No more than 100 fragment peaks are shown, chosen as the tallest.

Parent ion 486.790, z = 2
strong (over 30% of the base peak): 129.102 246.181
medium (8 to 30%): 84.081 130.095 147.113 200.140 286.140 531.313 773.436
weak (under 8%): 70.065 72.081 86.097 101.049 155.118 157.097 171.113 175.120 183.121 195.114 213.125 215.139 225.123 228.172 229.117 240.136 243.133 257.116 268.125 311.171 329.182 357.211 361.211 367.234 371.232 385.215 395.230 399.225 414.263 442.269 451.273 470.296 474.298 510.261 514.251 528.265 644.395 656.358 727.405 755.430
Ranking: {"AKELGLDVK": "99%"}
Modifications: none
Molecular formula: C43H77N11O14
Monoisotopic mass: 971.5651 Da
Backbone bonds with an ion: 8 of 8
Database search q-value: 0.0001
Taxon: Streptococcus pneumoniae
Measured neutral mass: 971.565 Da
Residues the ladder does not order: none
Identified fragments: imm(V) (72.08), imm(K-NH3) (84.08), imm(L/I) (86.10), y1-H2O+ (129.10), y1+ (147.11), b2+ (200.14), b4-NH3++ (213.13), y2-H2O+ (228.17), y2+ (246.18), internal GLD (286.14), b3-H2O+ (311.17), b3+ (329.18), y3+ (361.21), internal KEL (371.23), internal LGLD (399.23), b4+ (442.27), y8++ (451.27), y4+ (474.30), y5+ (531.31), y6+ (644.40), b7+ (727.41), y7-H2O+ (755.43), y7+ (773.44)

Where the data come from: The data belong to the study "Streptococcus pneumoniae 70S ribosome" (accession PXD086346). The origin of the sample is Streptococcus pneumoniae TIGR4. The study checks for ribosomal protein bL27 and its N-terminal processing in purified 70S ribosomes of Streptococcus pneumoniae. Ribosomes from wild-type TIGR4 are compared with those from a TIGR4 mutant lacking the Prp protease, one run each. Sample details: strain: TIGR4; material: purified 70S ribosome; extract: in-gel trypsin digest, three gel slices. Peptides were produced with trypsin as the protease. MS instrument: Q Exactive HF.